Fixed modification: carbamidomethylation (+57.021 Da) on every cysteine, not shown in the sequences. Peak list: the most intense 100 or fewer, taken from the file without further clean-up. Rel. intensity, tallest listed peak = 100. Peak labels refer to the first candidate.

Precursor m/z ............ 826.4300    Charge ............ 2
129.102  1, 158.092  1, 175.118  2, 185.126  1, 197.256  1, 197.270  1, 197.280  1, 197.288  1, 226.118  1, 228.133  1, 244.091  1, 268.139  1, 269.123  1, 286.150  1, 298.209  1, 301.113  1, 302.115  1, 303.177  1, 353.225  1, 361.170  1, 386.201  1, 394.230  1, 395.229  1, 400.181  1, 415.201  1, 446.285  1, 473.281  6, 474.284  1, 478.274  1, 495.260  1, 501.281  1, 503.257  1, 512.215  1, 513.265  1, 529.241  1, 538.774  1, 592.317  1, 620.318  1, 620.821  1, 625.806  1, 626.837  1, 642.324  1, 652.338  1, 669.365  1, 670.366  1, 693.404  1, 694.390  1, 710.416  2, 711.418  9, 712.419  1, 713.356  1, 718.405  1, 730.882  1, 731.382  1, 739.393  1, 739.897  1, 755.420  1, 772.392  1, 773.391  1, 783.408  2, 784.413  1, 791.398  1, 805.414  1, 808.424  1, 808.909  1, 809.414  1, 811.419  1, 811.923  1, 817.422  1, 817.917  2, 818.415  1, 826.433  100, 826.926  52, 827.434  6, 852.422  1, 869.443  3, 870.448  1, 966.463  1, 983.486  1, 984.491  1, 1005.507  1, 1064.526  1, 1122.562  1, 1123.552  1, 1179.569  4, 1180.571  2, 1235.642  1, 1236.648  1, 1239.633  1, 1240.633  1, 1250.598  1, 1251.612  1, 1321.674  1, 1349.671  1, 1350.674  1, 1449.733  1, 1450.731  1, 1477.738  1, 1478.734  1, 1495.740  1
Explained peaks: y1 (175.118), y2 (303.177), y4 (473.281), y7 (772.392), y8 (869.443), y9 (983.486), y11++ (626.837), y13++ (739.393), b4 (400.181), b5 (513.265), b6 (669.365), b7 (783.408), b11 (1179.569), b12 (1250.598), b12++ (625.806), b13 (1349.671), b14 (1477.738), y1-NH3 (158.092), y2-NH3 (286.150), y8-NH3 (852.422), y9-NH3 (966.463), y10-NH3 (1122.562), y11-NH3 (1235.642), y13-NH3++ (730.882), b6-NH3 (652.338), a13 (1321.674), a14 (1449.733), precursor-H2O++ (817.422), precursor-NH3++ (817.917), int PQ (226.118), int VQ (228.133), y4 M+1 (474.284), b6 M+1 (670.366), y13-NH3++ M+1 (731.382), y13++ M+1 (739.897), y7 M+1 (773.391), b7 M+1 (784.413), precursor-NH3++ M+1 (818.415), y8 M+1 (870.448), y9 M+1 (984.491), b11 M+1 (1180.571), y11-NH3 M+1 (1236.648), b12 M+1 (1251.612), b13 M+1 (1350.674), a14 M+1 (1450.731), b14 M+1 (1478.734)
Match: SSPQIRNPPSDAVQR
Probability: 99%
Modified residues: none
Formula: C68H114N24O24
Theoretical neutral mass: 1650.8438 Da
Precursor mass error: +1.0 ppm
Intensity explained: 18%
Bonds covered: 10 of 14
Source protein: Peripheral plasma membrane protein CASK (CASK, O14936)
Observed mass: 1650.845 Da
Residues the ladder does not order: P3-Q4, P9-D11

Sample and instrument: The sample was prepared from Homo sapiens. Sample conditions: strain: HEK293; material: cells; extract: total proteome; method: SILAC labelling; fraction: 11. Enzyme: trypsin. Fragmentation by HCD.